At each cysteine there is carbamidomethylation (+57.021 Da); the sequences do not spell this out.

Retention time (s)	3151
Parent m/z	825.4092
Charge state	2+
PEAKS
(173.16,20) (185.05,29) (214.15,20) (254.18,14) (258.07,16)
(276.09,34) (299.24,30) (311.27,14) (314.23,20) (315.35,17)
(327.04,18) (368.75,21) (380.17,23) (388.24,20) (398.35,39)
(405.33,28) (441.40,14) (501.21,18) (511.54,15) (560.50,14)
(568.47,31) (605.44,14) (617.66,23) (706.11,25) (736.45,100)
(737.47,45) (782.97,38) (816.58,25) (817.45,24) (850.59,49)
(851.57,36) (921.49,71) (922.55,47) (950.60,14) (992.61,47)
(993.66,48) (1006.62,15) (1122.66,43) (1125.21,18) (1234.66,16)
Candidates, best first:
  GSSIALEAANPAYETR (very high, 99%)
Mods: none | Elemental formula: C70H112N20O26 | Calculated mass: 1648.8057 Da | Mass error: -1.1 ppm | Bonds covered: 8 of 15 | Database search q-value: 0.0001 | Protein match: LexA repressor (lexA, A0AAX3WH31) | Neutral mass: 1648.804 Da | Order not fixed by the main ion series: G1-A5, L6-E7, P11-A12, T15-R16
Peak labels: [(276.09, "y2"), (405.33, "y3"), (568.47, "y4"), (736.45, "y6"), (850.59, "y7"), (921.49, "y8"), (992.61, "y9"), (1234.66, "y11"), (214.15, "b3-H2O"), (398.35, "b5-H2O"), (511.54, "b6-H2O"), (993.66, "b11-H2O"), (501.21, "a6"), (388.24, "a5 or y3-NH3"), (816.58, "p-H2O++"), (737.47, "y6 13C"), (922.55, "y8 13C")]

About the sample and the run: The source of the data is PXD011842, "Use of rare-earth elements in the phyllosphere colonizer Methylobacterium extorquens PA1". The biological material was derived from Methylorubrum extorquens PA1. The peptides come from proteins digested with trypsin. Mass spectrometer: Orbitrap Fusion. Fragmentation method: HCD. MS2 resolution: low (0.5 m/z tolerance).